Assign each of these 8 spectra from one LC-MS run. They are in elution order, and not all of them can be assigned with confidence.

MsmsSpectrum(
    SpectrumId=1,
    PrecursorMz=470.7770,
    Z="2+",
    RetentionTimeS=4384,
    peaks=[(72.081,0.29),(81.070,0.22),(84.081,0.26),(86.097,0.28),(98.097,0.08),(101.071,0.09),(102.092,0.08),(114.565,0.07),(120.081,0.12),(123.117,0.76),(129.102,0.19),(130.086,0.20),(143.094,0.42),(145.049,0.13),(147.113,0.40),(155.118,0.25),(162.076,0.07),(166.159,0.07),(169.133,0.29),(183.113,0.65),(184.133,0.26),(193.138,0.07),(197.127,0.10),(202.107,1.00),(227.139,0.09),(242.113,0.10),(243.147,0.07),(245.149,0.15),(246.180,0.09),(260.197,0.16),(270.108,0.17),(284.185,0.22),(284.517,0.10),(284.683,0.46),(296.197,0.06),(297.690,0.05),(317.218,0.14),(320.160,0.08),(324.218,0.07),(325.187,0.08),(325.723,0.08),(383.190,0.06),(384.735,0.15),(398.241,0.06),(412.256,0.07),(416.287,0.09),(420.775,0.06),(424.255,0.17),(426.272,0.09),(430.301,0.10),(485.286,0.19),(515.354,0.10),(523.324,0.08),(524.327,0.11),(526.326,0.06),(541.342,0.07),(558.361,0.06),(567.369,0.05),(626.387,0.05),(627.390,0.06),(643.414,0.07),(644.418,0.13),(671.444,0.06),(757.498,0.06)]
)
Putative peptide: [Delta:H(2)C(2)]-ENLQAVLK 90%
Modifications: an acetaldehyde adduct on the N-terminus
Error: +0.5 ppm
Intensity explained: 24%
Bonds covered: 5 of 7
Residues the ladder does not order: E1-N2, A5-V6
Annotated peaks: 72.081 immonium V | 84.081 immonium K-17 | 86.097 immonium L/I | 101.071 immonium Q | 129.102 y1-18 | 130.086 y1-17 | 147.113 y1 | 242.113 a2 | 260.197 y2 | 270.108 b2 | 383.190 b3 | 384.735 y7-17^2 | 430.301 y4 | 558.361 y5 | 671.444 y6

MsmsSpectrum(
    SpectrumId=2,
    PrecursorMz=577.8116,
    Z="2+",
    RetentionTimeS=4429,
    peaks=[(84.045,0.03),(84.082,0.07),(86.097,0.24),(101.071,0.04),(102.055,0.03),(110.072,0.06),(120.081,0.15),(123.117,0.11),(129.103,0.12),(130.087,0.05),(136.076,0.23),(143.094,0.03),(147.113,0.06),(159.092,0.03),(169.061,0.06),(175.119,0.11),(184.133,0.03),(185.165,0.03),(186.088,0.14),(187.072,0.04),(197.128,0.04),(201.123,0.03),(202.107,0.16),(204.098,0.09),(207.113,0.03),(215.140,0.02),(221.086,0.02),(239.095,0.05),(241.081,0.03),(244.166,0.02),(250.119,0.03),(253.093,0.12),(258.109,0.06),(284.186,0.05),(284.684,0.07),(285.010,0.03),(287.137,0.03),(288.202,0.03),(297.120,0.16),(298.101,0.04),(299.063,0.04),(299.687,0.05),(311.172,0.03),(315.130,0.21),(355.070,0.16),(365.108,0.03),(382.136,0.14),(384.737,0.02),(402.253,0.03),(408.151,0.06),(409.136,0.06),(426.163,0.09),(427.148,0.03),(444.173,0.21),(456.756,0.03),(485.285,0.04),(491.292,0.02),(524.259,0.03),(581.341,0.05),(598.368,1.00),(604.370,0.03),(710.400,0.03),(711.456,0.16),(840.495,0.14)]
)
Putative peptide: [Formyl]-TGQEIPVNLR 80% / none of these 20%
Annotated peaks: 84.045 immonium E-18 | 86.097 immonium L/I | 101.071 immonium Q | 102.055 a1 | 169.061 b2-18 | 175.119 y1 | 186.088 internal GQ | 187.072 b2 | 197.128 internal PV | 258.109 internal QE | 287.137 a3 | 288.202 y2 | 297.120 b3-18 | 298.101 b3-17 | 299.687 y5^2 | 311.172 internal PVN | 315.130 b3 | 426.163 b4-18 | 427.148 b4-17 | 444.173 b4 | 581.341 y5-17 | 598.368 y5 | 711.456 y6 | 840.495 y7

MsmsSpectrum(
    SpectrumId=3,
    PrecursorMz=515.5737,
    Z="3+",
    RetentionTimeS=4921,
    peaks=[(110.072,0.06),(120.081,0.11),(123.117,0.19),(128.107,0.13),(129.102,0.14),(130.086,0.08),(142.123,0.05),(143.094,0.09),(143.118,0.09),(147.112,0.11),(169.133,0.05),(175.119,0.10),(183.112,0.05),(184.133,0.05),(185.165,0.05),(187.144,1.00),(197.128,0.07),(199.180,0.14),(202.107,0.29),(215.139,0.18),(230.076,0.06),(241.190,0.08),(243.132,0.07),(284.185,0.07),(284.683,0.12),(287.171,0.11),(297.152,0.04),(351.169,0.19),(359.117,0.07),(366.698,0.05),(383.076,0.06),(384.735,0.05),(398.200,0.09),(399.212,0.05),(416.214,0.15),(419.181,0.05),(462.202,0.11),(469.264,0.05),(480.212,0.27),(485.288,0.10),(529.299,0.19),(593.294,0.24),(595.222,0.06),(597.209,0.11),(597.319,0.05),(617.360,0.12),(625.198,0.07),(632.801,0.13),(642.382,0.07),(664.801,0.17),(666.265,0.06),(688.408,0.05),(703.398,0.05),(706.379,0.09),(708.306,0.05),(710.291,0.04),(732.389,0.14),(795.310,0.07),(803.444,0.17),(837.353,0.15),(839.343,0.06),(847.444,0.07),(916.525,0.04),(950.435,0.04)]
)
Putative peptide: TLNDELEIIEGM[Oxidation]K with an aluminium ion in place of three protons (+23.958 Da); the site is not settled 90%
Annotated peaks: 129.102 y1-18 | 130.086 y1-17 | 147.112 y1 | 187.144 a2 | 197.128 b2-18 | 215.139 b2 | 287.171 y3-64 | 297.152 y5^2 | 351.169 y3 | 383.076 internal ND[Cation:Al]E | 416.214 y4-64 | 462.202 y4-18 | 480.212 y4 | 529.299 y5-64 | 593.294 y5 | 597.209 b5 | 642.382 y6-64 | 706.379 y6 | 710.291 b6 | 839.343 b7

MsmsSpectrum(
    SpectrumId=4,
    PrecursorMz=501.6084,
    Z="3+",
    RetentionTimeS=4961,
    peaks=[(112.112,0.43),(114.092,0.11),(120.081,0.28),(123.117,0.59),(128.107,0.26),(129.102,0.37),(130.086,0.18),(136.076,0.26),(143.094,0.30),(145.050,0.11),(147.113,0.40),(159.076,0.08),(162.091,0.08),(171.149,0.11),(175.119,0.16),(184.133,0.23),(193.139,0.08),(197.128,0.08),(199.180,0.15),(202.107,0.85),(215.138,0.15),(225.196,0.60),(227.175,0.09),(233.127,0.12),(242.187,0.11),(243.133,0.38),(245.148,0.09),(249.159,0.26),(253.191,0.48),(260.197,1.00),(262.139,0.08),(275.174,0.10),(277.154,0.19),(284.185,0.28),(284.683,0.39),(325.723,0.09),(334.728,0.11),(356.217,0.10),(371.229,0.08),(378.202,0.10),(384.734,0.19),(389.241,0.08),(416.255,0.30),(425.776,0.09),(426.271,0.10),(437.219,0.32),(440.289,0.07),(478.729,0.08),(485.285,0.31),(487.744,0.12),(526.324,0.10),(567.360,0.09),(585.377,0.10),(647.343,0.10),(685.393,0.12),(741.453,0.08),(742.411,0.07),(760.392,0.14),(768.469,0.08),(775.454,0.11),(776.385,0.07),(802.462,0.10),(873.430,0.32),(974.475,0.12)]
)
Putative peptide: [Delta:H(2)C(2)]-ILYLTPEQEKDK 85% / none of these 15%
Modifications: an acetaldehyde adduct on the N-terminus
Error: +0.4 ppm
Intensity explained: 32%
Bonds covered: 7 of 11
Residues the ladder does not order: I1-L2, E7-K10
Annotated peaks: 112.112 a1 | 129.102 y1-18 | 130.086 y1-17 | 136.076 immonium Y | 147.113 y1 | 225.196 a2 | 253.191 b2 | 262.139 y2 | 378.202 internal YLT | 416.255 b3 | 437.219 y7^2 | 487.744 y8^2 | 776.385 y6 | 873.430 y7 | 974.475 y8

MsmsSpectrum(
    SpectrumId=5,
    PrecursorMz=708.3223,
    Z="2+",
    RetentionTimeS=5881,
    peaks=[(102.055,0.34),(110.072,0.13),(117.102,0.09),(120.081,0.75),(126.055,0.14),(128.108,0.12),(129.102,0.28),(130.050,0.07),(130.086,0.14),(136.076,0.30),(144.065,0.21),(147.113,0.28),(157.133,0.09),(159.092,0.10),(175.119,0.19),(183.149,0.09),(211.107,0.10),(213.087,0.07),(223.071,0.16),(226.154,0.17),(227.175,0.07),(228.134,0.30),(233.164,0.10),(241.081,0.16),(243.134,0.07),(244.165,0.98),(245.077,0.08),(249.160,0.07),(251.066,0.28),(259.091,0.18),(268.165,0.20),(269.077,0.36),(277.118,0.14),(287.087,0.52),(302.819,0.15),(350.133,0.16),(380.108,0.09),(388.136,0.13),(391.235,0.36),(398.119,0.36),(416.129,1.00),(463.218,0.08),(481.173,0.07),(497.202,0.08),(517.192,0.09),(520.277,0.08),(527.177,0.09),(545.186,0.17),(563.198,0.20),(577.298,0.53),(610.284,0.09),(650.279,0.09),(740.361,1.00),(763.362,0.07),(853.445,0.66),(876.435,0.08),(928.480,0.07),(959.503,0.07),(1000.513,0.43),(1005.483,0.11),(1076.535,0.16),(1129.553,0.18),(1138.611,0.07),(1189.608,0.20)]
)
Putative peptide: [Acetyl]-EDEFLYGEFPK 75% / none of these 25%
Annotated peaks: 102.055 immonium E | 120.081 immonium F | 129.102 y1-18 | 130.086 y1-17 | 136.076 immonium Y | 144.065 a1 | 147.113 y1 | 226.154 y2-18 | 244.165 y2 | 245.077 internal DE | 259.091 a2 | 269.077 b2-18 | 277.118 internal EF | 287.087 b2 | 350.133 internal YGE | 388.136 a3 | 391.235 y3 | 398.119 b3-18 | 416.129 b3 | 463.218 internal LYGE | 497.202 internal YGEF | 520.277 y4 | 545.186 b4-18 | 563.198 b4 | 577.298 y5 | 740.361 y6 | 853.445 y7 | 1000.513 y8 | 1129.553 y9

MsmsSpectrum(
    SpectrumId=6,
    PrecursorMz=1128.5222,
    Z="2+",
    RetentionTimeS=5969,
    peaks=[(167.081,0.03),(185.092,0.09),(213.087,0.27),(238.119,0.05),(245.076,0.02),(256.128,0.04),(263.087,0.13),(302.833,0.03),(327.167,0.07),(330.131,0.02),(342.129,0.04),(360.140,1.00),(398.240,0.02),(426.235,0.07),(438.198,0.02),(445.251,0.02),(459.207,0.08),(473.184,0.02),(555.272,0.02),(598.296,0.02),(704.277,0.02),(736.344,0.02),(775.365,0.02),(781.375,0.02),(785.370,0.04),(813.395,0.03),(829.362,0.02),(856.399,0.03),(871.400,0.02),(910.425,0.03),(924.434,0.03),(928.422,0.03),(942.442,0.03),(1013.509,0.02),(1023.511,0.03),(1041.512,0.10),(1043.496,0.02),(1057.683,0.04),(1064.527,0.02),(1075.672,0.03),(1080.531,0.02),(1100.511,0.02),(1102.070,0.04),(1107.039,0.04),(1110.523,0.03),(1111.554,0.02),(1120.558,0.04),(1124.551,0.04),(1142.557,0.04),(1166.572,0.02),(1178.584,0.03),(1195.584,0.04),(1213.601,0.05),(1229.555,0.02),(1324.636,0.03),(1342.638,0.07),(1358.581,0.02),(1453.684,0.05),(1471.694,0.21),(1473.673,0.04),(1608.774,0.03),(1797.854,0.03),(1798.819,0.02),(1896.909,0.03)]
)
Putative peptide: LGLGIDEDEVTAEEPSAAVPDE 90%
Modifications: none
Formula: C95H150N22O41
Error: -1.3 ppm
Intensity explained: 77%
Bonds covered: 10 of 21
Residues the ladder does not order: L1-D8, P15-A18, D21-E22
Annotated peaks: 167.081 internal PS-18 | 185.092 internal PS | 213.087 internal PD | 238.119 internal PSA-18 | 245.076 y2-18 | 256.128 internal PSA | 263.087 y2 | 327.167 internal PSAA | 330.131 internal AEE | 342.129 y3-18 | 360.140 y3 | 426.235 internal PSAAV | 459.207 y4 | 785.370 y8 | 813.395 b8 | 924.434 b9-18 | 942.442 b9 | 1013.509 a10 | 1023.511 b10-18 | 1041.512 b10 | 1124.551 b11-18 | 1142.557 b11 | 1195.584 b12-18 | 1213.601 b12 | 1324.636 b13-18 | 1342.638 b13 | 1453.684 b14-18 | 1471.694 b14 | 1797.854 b18 | 1896.909 b19

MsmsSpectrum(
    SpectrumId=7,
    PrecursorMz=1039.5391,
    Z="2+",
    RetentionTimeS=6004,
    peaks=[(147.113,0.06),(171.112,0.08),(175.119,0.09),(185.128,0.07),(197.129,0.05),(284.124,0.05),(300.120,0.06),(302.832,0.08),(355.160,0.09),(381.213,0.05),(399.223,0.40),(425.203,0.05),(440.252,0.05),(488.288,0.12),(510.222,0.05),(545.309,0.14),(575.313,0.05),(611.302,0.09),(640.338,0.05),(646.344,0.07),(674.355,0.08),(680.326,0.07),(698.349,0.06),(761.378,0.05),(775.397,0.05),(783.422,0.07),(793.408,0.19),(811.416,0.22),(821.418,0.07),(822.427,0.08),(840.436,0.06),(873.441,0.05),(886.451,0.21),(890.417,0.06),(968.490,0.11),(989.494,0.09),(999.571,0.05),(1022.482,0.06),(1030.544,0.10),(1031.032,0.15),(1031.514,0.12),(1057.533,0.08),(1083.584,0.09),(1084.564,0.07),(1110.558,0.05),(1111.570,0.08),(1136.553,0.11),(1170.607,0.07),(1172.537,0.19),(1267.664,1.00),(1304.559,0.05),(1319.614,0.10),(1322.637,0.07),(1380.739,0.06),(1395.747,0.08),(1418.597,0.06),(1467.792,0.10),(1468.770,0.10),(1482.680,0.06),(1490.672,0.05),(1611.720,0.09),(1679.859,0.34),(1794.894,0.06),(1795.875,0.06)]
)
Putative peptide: [Acetyl]-KLDPDSIPSPIQVIENDR 85% / none of these 15%
Modifications: acetylation on the N-terminus
Formula: C90H148N24O32
Error: -2.6 ppm
Intensity explained: 53%
Bonds covered: 10 of 17
Residues the ladder does not order: P4-D5, P10-I11, Q12-D17
Annotated peaks: 171.112 b1 | 175.119 y1 | 300.120 internal PDS | 381.213 b3-18 | 399.223 b3 | 611.302 b5 | 680.326 b6-18 | 783.422 a7 | 793.408 b7-18 | 811.416 b7 | 840.436 y15^2 | 873.441 y7 | 886.451 b16-17^2 | 1030.544 precursor-18^2 | 1031.032 precursor-17^2 | 1083.584 y9 | 1170.607 y10 | 1267.664 y11 | 1380.739 y12 | 1467.792 y13 | 1679.859 y15 | 1794.894 y16

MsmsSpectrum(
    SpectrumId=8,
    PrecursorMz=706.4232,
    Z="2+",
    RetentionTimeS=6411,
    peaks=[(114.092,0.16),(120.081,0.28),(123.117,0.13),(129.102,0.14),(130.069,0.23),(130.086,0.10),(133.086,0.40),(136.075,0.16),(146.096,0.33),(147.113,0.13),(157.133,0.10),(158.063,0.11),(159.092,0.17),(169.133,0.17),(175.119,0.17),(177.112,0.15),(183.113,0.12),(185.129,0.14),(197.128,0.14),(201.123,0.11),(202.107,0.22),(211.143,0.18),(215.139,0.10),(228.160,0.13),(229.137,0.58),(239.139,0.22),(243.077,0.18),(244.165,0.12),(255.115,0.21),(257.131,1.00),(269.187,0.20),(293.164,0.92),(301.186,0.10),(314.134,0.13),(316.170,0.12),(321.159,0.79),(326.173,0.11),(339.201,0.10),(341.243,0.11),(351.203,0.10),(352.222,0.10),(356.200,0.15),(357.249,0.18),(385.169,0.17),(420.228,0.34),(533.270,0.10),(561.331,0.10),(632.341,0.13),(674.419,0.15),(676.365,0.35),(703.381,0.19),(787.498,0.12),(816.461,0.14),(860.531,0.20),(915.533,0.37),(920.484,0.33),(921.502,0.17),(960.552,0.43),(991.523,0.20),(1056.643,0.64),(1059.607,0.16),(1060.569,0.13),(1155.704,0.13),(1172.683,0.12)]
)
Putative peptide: [Delta:H(2)C(2)]-MVVPVAALFTPLK 85% / none of these 15%
Modifications: an acetaldehyde adduct on the N-terminus
Error: +0.7 ppm
Intensity explained: 28%
Bonds covered: 6 of 12
Residues the ladder does not order: P4-V5, A6-T10, P11-L12
Annotated peaks: 120.081 immonium F | 129.102 y1-18 | 130.069 a1 | 130.086 y1-17 | 147.113 y1 | 158.063 b1 | 229.137 a2 | 257.131 b2 | 339.201 internal PVAA | 356.200 b3 | 357.249 y3 | 860.531 y8 | 1056.643 y10 | 1155.704 y11

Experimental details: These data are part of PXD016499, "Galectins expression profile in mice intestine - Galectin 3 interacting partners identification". This sample is of Mus musculus origin. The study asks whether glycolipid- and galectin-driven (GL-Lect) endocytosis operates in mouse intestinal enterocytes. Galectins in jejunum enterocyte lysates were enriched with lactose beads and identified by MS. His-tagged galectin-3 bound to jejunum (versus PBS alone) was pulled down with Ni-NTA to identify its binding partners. Jejunum enterocyte lysates (Triton X-100/NP40); lactose-agarose pull-down with on-bead trypsin/LysC digestion, or Gal3-His Ni-NTA pull-down, SDS-PAGE band, in-gel digestion, StageTip desalting; nanoLC-MS/MS on Q Exactive HF-X or Orbitrap Fusion. Sample details: strain: C57BL/6; material: jejunum enterocytes. Proteolysis was carried out with trypsin. Fragmentation type: HCD.